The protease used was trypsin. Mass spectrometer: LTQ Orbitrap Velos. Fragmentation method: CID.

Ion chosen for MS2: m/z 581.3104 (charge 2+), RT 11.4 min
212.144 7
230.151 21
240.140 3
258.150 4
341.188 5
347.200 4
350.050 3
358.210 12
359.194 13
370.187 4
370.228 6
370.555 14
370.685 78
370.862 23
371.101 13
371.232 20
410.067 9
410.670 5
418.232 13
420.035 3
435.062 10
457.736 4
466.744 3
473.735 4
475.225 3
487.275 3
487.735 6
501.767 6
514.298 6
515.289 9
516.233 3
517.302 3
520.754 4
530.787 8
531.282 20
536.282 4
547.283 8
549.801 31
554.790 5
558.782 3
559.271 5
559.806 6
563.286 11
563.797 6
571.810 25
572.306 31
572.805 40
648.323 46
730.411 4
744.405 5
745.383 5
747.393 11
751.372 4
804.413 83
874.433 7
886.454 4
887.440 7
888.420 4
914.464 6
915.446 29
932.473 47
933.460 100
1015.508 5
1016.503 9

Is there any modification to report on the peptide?
None to report.

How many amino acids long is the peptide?
Residue count: 11.

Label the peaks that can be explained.
y4 (418.232); y6 (648.323); y7 (747.393); y8 (804.413); y9 (932.473); y9 2+ (466.744); y10 2+ (530.787); b2 (230.151); b3 (358.210); b5 (514.298); b10 (1015.508); y9-H2O (914.464); y9-NH3 (915.446); y9-H2O 2+ (457.736); precursor-H2O 2+ (572.306); precursor-H2O 2+ iso1 (572.805)

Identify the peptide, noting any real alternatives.
TKQGVTEAAEK
Match probability: 0.99

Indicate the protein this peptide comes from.
Beta-synuclein (SNCB, Q16143), residues 22 to 32; the same sequence is also encoded elsewhere (other genes: 1).